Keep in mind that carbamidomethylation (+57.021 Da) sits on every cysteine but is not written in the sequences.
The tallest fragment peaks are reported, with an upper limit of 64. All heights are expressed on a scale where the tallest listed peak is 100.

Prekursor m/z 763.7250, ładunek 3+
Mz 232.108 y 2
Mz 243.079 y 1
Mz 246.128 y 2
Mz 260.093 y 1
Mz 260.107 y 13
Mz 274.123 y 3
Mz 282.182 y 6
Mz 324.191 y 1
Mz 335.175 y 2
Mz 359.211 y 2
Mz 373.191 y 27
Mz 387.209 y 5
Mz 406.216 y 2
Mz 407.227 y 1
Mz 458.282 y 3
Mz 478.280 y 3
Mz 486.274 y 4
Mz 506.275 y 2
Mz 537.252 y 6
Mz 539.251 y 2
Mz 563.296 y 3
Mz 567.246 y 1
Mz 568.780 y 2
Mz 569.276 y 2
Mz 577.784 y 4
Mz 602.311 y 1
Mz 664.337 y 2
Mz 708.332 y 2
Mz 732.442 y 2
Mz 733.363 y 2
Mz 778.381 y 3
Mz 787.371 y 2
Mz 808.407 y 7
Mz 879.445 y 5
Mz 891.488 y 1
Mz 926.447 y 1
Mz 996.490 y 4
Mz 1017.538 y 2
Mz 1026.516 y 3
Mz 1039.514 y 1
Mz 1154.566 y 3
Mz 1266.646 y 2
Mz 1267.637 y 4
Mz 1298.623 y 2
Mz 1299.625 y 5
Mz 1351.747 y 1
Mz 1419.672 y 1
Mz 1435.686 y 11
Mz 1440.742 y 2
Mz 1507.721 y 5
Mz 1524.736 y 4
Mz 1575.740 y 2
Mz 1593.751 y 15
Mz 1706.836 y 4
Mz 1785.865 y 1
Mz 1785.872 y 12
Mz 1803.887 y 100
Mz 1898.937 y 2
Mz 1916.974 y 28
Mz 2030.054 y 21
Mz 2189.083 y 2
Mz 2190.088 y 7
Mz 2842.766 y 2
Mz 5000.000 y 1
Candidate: VCLIPISAHGTNFASAIMAGMK
Probability: 0.99
Theoretical neutral mass: 2288.1480 Da
Explained intensity: 77%
Cleavages seen: 14 of 21
Measured neutral mass: 2288.153 Da
Ion assignments: 246.128 -> internal-CL-CO, 260.107 -> b_2, 274.123 -> internal-CL, 335.175 -> y_3, 373.191 -> b_3, 387.209 -> internal-CLI, 406.216 -> y_4, 458.282 -> a_4, 486.274 -> b_4, 506.275 -> internal-PISAH, 537.252 -> y_5, 563.296 -> internal-PISAHG, 808.407 -> y_8, 879.445 -> y_9, 1026.516 -> y_10, 1298.623 -> y_13, 1435.686 -> y_14, 1575.740 -> y_16-H2O, 1593.751 -> y_16, 1706.836 -> y_17, 1785.872 -> y_18-H2O, 1803.887 -> y_18, 1916.974 -> y_19, 2030.054 -> y_20, 2190.088 -> y_21

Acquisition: The sample was sourced from Adineta vaga. Recorded for this sample: material: whole animal soluble protein extract. Proteins were proteolysed with trypsin. Mass spectrometer: timsTOF Pro.